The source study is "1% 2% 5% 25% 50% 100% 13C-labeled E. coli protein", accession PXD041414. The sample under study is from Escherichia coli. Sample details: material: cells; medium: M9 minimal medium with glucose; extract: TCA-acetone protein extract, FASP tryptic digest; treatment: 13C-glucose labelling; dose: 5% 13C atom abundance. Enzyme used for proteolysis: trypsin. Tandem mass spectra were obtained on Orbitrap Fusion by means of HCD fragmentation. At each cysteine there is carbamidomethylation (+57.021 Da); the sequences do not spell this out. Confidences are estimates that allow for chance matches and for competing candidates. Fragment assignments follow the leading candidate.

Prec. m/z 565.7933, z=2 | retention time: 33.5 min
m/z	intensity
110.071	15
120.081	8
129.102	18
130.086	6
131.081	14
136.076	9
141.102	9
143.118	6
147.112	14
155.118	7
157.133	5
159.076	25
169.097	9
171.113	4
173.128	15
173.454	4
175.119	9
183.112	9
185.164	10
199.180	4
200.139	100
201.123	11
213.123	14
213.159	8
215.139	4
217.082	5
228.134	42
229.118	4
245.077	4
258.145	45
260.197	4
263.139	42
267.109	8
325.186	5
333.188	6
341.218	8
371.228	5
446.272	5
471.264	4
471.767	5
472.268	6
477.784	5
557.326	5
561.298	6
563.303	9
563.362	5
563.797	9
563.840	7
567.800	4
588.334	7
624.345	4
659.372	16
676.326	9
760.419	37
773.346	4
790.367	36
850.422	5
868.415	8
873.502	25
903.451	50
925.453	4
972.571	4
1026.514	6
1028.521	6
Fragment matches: 175.119 y(1)+, 333.188 y(3)+, 446.272 y(4)+, 561.298 y(5)+, 676.326 y(6)+, 790.367 y(7)+, 903.451 y(8)+, 228.134 b(2)+, 341.218 b(3)+, 773.346 y(7)-NH3+, 200.139 a(2)+
Putative IDs: {"NIINDDITGR": "confident, 99%"}
Modifications: none; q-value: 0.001; From protein: Protein/nucleic acid deglycase HchA (hchA, Q8XB78); Position in protein: 241-250; Protein's organism: Escherichia coli; Peptide ends: one end was not made by the enzyme; Residues the ladder does not order: N1-I2, T8-G9